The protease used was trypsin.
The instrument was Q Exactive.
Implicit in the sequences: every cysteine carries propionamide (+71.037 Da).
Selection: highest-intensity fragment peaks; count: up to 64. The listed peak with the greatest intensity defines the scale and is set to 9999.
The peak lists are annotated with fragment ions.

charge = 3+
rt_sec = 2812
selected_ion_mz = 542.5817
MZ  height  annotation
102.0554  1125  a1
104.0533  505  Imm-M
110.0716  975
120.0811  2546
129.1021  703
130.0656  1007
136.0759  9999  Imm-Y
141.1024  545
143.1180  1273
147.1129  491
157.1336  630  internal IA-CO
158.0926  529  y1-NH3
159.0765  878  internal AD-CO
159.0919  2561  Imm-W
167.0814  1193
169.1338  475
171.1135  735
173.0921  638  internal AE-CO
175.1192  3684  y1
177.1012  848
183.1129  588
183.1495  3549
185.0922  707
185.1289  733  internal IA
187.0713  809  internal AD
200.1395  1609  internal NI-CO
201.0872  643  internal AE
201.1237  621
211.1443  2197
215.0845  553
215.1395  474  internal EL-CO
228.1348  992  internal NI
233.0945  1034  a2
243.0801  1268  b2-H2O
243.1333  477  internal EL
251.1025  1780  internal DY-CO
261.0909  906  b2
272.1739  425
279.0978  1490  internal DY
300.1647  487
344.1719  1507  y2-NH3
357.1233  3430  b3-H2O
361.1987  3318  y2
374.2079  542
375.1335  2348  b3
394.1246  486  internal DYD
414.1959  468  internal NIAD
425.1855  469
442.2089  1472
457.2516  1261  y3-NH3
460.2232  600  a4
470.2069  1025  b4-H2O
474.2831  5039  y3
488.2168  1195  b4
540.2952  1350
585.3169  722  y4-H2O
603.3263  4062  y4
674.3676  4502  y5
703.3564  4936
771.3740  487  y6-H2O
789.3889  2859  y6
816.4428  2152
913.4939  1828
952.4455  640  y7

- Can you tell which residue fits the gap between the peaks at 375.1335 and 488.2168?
  The distance between the peaks is 113.0833, which fits the residue mass of leucine or isoleucine (L/I), 113.0841.

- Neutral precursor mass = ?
  It is 1624.723 Da, since (m/z − 1.00728) × 3 gives that value.

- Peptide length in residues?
  It has 13 residues.

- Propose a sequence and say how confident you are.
  EMNIADYDAELWR, probability 0.99
Probable co-eluting peptide: VAPLYFAFR [z=2] - 171.1135 [b2]; 540.2952 [y4]; 703.3564 [y5]; 816.4428 [y6]; 913.4939 [y7]